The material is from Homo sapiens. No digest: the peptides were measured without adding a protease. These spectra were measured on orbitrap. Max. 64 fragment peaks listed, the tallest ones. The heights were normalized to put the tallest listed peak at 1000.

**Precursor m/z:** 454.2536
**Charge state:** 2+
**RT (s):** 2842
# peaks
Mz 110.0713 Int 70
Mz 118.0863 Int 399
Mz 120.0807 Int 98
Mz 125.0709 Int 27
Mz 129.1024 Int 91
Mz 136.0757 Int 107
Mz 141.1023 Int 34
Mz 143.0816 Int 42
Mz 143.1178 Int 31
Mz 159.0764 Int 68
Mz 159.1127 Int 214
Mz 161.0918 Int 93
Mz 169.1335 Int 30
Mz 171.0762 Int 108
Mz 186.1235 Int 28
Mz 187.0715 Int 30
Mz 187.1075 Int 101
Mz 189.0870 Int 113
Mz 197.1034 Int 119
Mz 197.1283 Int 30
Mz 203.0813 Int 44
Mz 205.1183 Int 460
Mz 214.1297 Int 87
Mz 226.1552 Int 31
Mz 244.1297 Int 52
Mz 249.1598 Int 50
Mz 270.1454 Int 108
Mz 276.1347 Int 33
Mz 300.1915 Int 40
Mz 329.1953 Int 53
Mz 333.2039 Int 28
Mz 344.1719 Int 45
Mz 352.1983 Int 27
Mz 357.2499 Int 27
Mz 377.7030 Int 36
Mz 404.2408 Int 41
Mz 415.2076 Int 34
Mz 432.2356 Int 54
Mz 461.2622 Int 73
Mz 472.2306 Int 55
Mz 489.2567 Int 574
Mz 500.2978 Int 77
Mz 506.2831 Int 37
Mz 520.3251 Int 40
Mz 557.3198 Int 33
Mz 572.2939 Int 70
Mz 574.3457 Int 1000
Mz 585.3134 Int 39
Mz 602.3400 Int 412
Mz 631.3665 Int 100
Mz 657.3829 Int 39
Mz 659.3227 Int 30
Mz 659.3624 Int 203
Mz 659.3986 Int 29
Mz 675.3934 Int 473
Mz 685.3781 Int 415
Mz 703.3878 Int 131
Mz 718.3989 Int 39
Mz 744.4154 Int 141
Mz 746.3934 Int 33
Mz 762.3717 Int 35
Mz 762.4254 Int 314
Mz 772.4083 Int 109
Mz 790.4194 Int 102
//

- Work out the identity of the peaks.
  y(1) (118.0863), imm F (120.0807), int(TS-CO) (161.0918), int(TS-H2O) (171.0762), y(2)-H2O (187.1075), int(TS) (189.0870), b(2)-NH3 (197.1034), y(2) (205.1183), b(2) (214.1297), int(FAG) (276.1347), a(3) (333.2039), b(3)-NH3 (344.1719), b(7) 2+ (352.1983), a(4) (404.2408), b(4)-NH3 (415.2076), b(4) (432.2356), a(5) (461.2622), b(5)-NH3 (472.2306), b(5) (489.2567), a(6) (574.3457), b(6)-NH3 (585.3134), b(6) (602.3400), a(7) (675.3934), b(7)-H2O (685.3781), b(7) (703.3878), a(8) (762.4254), b(8)-H2O (772.4083), b(8) (790.4194)

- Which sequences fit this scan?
  GRFAGLTSV - 99%

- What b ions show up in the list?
  b2, b4, b5, b6, b7 and b8.

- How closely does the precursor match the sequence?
  The deviation from the calculated m/z of 454.2534 is +0.4 ppm.